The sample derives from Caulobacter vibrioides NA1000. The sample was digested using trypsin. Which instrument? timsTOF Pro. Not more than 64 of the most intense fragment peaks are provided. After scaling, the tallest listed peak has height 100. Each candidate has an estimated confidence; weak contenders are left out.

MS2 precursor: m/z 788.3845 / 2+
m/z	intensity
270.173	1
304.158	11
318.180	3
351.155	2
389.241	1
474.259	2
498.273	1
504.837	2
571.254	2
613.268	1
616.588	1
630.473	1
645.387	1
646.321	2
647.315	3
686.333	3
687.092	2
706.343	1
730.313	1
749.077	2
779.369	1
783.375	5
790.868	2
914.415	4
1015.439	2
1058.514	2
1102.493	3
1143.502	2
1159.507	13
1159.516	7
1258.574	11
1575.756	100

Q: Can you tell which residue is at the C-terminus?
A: That is arginine (R).

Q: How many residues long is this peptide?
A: Residue count: 14.

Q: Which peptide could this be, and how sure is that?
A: FGLVGSTMHQVDER
Match confidence: 99%

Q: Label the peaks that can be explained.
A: {"y2": 304.158, "b3": 318.180, "y10-H2O 2+": 571.254, "y5": 646.321, "y12 2+": 686.333, "y13-NH3 2+": 706.343, "prec-H2O 2+": 779.369, "y6": 783.375, "y7": 914.415, "b10": 1058.514, "y9": 1102.493, "y10": 1159.516, "y11": 1258.574, "prec": 1575.756}

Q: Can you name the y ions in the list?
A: y2, y5, y6, y7, y9, y10, y11 and y12.

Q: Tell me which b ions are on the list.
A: b3 and b10.

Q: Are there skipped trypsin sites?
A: No.